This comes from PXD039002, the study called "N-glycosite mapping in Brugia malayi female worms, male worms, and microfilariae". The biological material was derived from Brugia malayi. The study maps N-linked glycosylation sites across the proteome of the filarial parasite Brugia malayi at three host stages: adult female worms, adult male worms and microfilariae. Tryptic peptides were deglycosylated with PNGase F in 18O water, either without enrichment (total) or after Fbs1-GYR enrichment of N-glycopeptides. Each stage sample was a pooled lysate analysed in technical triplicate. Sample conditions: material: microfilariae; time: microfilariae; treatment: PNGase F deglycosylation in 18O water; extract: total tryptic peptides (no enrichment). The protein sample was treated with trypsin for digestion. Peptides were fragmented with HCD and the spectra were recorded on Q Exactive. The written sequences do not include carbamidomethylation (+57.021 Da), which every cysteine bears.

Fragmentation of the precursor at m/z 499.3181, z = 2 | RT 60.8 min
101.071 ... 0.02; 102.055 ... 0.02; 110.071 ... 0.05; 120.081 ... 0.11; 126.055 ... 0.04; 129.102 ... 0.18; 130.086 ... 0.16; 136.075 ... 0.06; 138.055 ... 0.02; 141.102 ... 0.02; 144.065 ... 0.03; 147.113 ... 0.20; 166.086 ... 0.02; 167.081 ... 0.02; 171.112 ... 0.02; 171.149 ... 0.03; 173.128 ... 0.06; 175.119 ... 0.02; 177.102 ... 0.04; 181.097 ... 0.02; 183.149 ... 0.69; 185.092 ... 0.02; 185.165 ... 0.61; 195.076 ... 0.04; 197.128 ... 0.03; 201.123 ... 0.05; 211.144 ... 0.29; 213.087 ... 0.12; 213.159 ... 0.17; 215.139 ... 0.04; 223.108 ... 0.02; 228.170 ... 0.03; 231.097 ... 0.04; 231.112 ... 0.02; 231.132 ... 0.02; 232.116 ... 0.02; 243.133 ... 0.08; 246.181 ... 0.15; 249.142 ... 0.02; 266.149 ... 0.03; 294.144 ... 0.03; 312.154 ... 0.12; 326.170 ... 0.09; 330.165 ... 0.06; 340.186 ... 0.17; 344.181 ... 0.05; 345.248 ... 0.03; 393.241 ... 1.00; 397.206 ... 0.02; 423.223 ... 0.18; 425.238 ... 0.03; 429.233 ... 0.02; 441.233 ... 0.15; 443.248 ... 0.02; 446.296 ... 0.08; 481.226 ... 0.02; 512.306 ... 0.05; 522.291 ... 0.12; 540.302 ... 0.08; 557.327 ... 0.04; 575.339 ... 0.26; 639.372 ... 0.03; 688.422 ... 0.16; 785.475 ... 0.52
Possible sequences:
#1 LVPIETVVK | confident
Modified residues: none
Formula: C47H84N10O13
Calculated monoisotopic mass: 996.6219 Da
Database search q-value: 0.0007
Precursor neutral mass: 996.622 Da
Stretches of unproven order: L1-V2
Ion assignments:
101.071 ... 0.02 = ?; 102.055 ... 0.02 = imm E; 110.071 ... 0.05 = ?; 120.081 ... 0.11 = ?; 126.055 ... 0.04 = ?; 129.102 ... 0.18 = y1-H2O; 130.086 ... 0.16 = y1-NH3; 136.075 ... 0.06 = ?; 138.055 ... 0.02 = ?; 141.102 ... 0.02 = ?; 144.065 ... 0.03 = ?; 147.113 ... 0.20 = y1; 166.086 ... 0.02 = ?; 167.081 ... 0.02 = ?; 171.112 ... 0.02 = ?; 171.149 ... 0.03 = ?; 173.128 ... 0.06 = internal TV-CO; 175.119 ... 0.02 = ?; 177.102 ... 0.04 = ?; 181.097 ... 0.02 = ?; 183.149 ... 0.69 = internal PI-CO; 185.092 ... 0.02 = ?; 185.165 ... 0.61 = a2; 195.076 ... 0.04 = ?; 197.128 ... 0.03 = internal VP; 201.123 ... 0.05 = internal TV; 211.144 ... 0.29 = internal PI; 213.087 ... 0.12 = internal ET-H2O; 213.159 ... 0.17 = b2; 215.139 ... 0.04 = y4-NH3^2; 223.108 ... 0.02 = ?; 228.170 ... 0.03 = y2-H2O; 231.097 ... 0.04 = internal ET; 231.112 ... 0.02 = ?; 231.132 ... 0.02 = ?; 232.116 ... 0.02 = ?; 243.133 ... 0.08 = internal IE; 246.181 ... 0.15 = y2; 249.142 ... 0.02 = ?; 266.149 ... 0.03 = ?; 294.144 ... 0.03 = ?; 312.154 ... 0.12 = internal ETV-H2O; 326.170 ... 0.09 = internal IET-H2O; 330.165 ... 0.06 = internal ETV; 340.186 ... 0.17 = internal PIE; 344.181 ... 0.05 = internal IET; 345.248 ... 0.03 = y3; 393.241 ... 1.00 = y7^2; 397.206 ... 0.02 = ?; 423.223 ... 0.18 = ?; 425.238 ... 0.03 = ?; 429.233 ... 0.02 = internal ETVV; 441.233 ... 0.15 = internal PIET; 443.248 ... 0.02 = internal IETV; 446.296 ... 0.08 = y4; 481.226 ... 0.02 = ?; 512.306 ... 0.05 = ?; 522.291 ... 0.12 = ?; 540.302 ... 0.08 = internal PIETV; 557.327 ... 0.04 = y5-H2O; 575.339 ... 0.26 = y5; 639.372 ... 0.03 = internal PIETVV; 688.422 ... 0.16 = y6; 785.475 ... 0.52 = y7